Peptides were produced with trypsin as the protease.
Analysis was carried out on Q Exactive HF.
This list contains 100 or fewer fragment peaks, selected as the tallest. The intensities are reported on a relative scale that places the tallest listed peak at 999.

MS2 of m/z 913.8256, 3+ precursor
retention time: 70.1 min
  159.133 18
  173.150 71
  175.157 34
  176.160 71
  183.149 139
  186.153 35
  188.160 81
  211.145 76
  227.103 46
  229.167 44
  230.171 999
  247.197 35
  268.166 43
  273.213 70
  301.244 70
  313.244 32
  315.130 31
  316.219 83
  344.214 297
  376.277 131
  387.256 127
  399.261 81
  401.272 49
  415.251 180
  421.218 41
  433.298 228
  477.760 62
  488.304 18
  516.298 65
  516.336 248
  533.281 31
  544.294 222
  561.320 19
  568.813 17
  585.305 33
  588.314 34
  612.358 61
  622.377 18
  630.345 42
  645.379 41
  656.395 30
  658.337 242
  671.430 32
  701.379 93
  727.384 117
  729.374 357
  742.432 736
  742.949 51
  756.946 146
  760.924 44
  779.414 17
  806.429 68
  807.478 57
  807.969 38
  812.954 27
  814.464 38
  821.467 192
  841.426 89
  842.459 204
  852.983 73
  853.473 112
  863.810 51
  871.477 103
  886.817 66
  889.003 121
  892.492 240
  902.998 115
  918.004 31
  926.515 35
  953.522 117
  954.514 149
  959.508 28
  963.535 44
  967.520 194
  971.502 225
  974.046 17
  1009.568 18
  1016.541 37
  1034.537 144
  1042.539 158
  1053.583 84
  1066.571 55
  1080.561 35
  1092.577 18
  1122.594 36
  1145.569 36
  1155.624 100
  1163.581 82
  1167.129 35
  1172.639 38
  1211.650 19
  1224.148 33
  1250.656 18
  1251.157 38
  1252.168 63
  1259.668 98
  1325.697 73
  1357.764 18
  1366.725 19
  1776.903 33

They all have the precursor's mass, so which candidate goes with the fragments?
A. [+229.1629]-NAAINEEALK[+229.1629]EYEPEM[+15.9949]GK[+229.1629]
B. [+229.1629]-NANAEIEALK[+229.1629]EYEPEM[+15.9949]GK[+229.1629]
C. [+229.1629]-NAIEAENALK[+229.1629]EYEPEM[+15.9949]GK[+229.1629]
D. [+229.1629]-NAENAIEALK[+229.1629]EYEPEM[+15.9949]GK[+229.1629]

Answer: D

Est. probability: 0.99
What each peak is: 376.277 = y1 +K[+229.1629], 433.298 = y2 +G, 806.429 = y5 +PEM[+15.9949], 344.214 = b1 +[+229.1629]-N, 415.251 = b2 +A, 544.294 = b3 +E, 658.337 = b4 +N, 729.374 = b5 +A, 842.459 = b6 +I, 971.502 = b7 +E, 1042.539 = b8 +A, 1155.624 = b9 +L, 756.946 = b10++ +K[+229.1629], 821.467 = b11++ +E, 902.998 = b12++ +Y, 967.520 = b13++ +E, 1080.561 = b15++ +PE, 516.336 = y3-CH4SO, 645.379 = y4-CH4SO, 742.432 = y5-CH4SO, 871.477 = y6-CH4SO, 1034.537 = y7-CH4SO, 1163.581 = y8-CH4SO, 812.954 = b11-NH3++, 1145.569 = b16-NH3++, 316.219 = a1, 387.256 = a2, 516.298 = a3, 630.345 = a4, 701.379 = a5, 814.464 = a6, 892.492 = prec-CH4SO+++, 315.130 = AEN internal, 671.430 = EALK[+229.1629] internal, 779.414 = K[+229.1629]EYE internal, 230.171 = cleaved tag